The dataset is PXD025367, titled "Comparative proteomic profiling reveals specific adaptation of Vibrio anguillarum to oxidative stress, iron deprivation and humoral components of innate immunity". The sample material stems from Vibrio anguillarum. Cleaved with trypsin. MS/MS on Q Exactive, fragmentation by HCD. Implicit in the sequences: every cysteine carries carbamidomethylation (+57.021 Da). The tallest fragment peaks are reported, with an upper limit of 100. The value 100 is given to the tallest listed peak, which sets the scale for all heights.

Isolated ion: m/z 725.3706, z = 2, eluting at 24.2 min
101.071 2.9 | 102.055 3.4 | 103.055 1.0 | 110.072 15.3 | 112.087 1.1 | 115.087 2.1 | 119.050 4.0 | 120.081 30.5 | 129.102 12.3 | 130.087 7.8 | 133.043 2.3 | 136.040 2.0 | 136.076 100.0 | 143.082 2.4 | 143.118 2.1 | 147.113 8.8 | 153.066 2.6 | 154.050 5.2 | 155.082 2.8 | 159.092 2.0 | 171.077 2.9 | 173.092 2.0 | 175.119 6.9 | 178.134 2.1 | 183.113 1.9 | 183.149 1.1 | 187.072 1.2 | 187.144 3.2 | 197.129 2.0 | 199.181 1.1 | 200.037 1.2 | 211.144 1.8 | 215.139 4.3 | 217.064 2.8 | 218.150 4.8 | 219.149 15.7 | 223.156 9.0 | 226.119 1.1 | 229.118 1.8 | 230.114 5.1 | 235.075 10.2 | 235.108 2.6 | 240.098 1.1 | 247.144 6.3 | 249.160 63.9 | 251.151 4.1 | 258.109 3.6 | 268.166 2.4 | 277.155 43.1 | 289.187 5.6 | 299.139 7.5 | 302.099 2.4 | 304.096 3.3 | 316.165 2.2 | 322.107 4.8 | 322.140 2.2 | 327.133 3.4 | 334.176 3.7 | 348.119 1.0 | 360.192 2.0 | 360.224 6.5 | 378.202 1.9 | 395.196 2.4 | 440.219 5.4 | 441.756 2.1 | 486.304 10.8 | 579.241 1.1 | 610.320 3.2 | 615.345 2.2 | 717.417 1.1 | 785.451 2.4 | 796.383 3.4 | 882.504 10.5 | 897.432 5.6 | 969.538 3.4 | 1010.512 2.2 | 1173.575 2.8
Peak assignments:
147.113: y1 +K
218.150: y2 +A
289.187: y3 +A
360.224: y4 +A
610.320: y6 +SY
796.383: y8 +AD
897.432: y9 +T
1010.512: y10 +L
1173.575: y11 +Y
277.155: b2 +IY
440.219: b3 +Y
129.102: y1-H2O
130.087: y1-NH3
249.160: a2
115.087: int AA-CO
143.082: int AA
155.082: int TA-H2O
173.092: int TA
187.072: int AD
187.144: int LT-CO
197.129: int LT-H2O
215.139: int LT
235.108: int YA
299.139: int YY-CO
322.140: int SYA
327.133: int YY
360.192: int YLT-H2O
378.202: int YLT
136.076: imm(Y)
ID: IYYLTADSYAAAK
Conf.: near certain, 99%
Formula: C68H100N14O21; Calculated monoisotopic mass: 1448.7187 Da; Matched intensity: 60%; Bond coverage: 9 of 12; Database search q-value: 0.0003; Protein match: Chaperone protein HtpG (htpG, A0AAW4BCD6); Protein's organism: Vibrio anguillarum; Neutral mass: 1448.727 Da